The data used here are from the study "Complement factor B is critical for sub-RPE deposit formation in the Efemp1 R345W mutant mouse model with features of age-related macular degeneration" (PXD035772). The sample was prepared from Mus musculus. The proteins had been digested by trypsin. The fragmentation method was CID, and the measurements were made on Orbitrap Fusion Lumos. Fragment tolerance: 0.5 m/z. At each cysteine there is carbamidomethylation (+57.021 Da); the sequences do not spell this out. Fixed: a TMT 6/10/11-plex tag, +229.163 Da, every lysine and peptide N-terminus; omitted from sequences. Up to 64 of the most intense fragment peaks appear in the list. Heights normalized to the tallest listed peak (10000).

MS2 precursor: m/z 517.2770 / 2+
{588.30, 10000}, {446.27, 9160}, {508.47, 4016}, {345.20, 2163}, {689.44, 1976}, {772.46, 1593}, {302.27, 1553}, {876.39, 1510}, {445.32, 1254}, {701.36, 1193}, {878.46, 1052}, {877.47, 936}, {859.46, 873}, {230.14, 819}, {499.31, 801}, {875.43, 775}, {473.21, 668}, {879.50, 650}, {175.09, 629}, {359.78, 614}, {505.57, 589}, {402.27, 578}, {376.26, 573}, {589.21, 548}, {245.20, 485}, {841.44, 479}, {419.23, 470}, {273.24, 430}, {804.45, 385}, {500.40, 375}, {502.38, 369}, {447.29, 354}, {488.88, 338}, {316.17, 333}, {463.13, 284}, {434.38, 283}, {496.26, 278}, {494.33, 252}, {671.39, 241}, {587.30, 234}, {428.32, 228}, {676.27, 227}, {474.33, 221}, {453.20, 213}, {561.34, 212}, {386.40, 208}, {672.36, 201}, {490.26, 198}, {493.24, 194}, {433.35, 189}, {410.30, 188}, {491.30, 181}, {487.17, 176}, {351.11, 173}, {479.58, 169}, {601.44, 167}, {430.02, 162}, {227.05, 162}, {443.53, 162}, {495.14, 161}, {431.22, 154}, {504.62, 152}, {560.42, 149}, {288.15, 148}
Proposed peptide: DQDLASR
Conf.: high
Calculated monoisotopic mass: 1032.5403 Da | Precursor error: -0.8 ppm | Protein: Putative RNA-binding protein Luc7-like 2 (Luc7l2, Q7TNC4) | Location: 342-348 | Order not fixed by the main ion series: none
Explained peaks:
588.30  b3+
446.27  y4+
508.47  p-H2O++
345.20  b1+
689.44  y6+
772.46  b5+
445.32  a2+
701.36  b4+
859.46  b6+
473.21  b2+
175.09  y1+
589.21  b3+ 13C
245.20  y2-NH3+
841.44  b6-H2O+
447.29  y4+ 13C
316.17  y3-NH3+
671.39  y6-H2O+
428.32  y4-H2O+
474.33  b2+ 13C
561.34  y5+